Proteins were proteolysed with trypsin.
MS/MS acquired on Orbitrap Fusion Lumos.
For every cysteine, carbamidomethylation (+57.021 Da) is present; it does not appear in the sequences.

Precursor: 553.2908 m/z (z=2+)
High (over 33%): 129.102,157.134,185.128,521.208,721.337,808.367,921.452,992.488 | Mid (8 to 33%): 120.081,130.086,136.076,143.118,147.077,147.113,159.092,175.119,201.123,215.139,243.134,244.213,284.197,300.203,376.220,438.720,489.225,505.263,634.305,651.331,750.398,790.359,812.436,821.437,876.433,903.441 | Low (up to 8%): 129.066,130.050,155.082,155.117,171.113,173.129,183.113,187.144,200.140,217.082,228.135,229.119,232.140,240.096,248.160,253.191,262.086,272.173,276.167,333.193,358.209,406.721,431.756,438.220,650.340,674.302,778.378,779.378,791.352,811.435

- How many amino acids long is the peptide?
  It has 10 residues.

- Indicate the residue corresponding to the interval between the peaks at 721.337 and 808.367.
  It works out to 87.030, which fits serine (S) (residue mass 87.032).

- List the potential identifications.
  IALSSEEQTK (confident, 99%)

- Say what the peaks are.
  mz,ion
147.11,y1
248.16,y2
376.22,y3
505.26,y4
634.31,y5
721.34,y6
808.37,y7
921.45,y8
992.49,y9
185.13,b2
129.10,y1-H2O
130.09,y1-NH3
358.21,y3-H2O
790.36,y7-H2O
903.44,y8-H2O
157.13,a2
173.13,int LS-CO
183.11,int LS-H2O
201.12,int LS
217.08,int SE
Probable co-eluting peptide: GLIAVSSSDKK, 2+, precursor 552.82. Ions: b2 171.11, b3 284.20, y6 651.33, y7 750.40, y8 821.44